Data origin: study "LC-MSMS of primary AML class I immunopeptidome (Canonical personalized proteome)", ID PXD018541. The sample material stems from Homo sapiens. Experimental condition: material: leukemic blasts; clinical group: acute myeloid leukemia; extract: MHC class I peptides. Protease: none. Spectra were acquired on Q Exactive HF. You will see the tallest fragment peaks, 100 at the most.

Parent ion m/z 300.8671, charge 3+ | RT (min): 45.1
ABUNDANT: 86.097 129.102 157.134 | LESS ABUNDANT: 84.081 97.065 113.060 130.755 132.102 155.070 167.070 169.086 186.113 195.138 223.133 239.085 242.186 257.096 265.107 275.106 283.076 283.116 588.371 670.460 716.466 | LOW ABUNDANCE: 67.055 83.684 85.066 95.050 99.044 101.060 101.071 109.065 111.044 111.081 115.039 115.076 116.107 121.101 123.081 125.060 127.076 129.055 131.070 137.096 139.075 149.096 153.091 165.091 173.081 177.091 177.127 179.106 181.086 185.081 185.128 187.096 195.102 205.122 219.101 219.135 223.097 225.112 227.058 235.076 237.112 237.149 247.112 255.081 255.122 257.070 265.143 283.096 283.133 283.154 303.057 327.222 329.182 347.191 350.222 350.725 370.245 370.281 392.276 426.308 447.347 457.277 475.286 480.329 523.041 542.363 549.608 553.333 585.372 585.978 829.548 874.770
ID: ALKLKQSL (0.99)
PTMs: none
Chemical formula: C41H77N11O11
Theoretical neutral mass: 899.5804 Da
Mass error: -1.0 ppm
Backbone bonds with an ion: 7 of 7
From protein: Chromatin target of PRMT1 protein (CHTOP, Q9Y3Y2)
Residues: 68-75
Taxon: Homo sapiens
Stretches of unproven order: none
Interpreted peaks: 84.081 immonium K-NH3 | 86.097 immonium L/I | 101.071 immonium Q | 132.102 y1 | 157.134 a2 | 185.128 b2 | 219.135 y2 | 329.182 y3-H2O | 347.191 y3 | 350.222 y6-NH3++ | 370.245 int LKQ | 370.281 int KLK | 426.308 b4 | 457.277 y4-H2O | 475.286 y4 | 588.371 y5 | 716.466 y6 | 829.548 y7